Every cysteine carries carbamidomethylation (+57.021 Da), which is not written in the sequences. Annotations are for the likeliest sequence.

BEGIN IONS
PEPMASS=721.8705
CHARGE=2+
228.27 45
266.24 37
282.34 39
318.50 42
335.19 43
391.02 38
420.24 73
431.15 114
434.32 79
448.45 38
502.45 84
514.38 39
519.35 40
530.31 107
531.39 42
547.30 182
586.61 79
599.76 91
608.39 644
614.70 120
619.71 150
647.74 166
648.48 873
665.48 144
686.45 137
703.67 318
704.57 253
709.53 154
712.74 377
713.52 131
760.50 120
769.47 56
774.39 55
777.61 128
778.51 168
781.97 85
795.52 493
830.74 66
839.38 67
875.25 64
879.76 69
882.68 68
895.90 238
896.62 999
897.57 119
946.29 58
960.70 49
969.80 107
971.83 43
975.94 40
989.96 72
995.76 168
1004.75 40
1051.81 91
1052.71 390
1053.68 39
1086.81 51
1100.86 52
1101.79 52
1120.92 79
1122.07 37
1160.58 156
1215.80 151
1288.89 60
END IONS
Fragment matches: y7 at 896.62 | y5 or b6 at 648.48 | y10++ at 608.39 | y6 at 795.52 | y9 at 1052.71 | precursor-H2O++ at 712.74 | b5 at 547.30 | b7-NH3 or y6-NH3 at 778.51 | y8 at 995.76 | b10 at 1160.58 | y10 at 1215.80 | y11++ at 665.48 | b7-H2O at 777.61 | y7 13C at 897.57 | b5-NH3 at 530.31 | b11 at 1288.89 | b2 at 228.27 | b5-NH3 13C at 531.39 | a5 at 519.35 | y9 13C at 1053.68 | b4 at 448.45 | y2-NH3 at 266.24
Peptide: LNYGVTFPMHQK[+8.0142]
Confidence: almost certain, 99%
Precursor mass error: -0.2 ppm
Share of listed intensity explained: 59%
Cleavages seen: 8 of 11
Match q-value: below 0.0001
Precursor neutral mass: 1441.726 Da
Order not fixed by the main ion series: F7-H10

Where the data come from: The specimen is from Staphylococcus aureus subsp. aureus str. Newman. Sample conditions: strain: Newman; material: cells; medium: chemically defined medium without methionine; treatment: methionine addition after methionine deprivation; dose: 10 mM methionine. Protease: trypsin. MS2 resolution: low (0.5 m/z tolerance).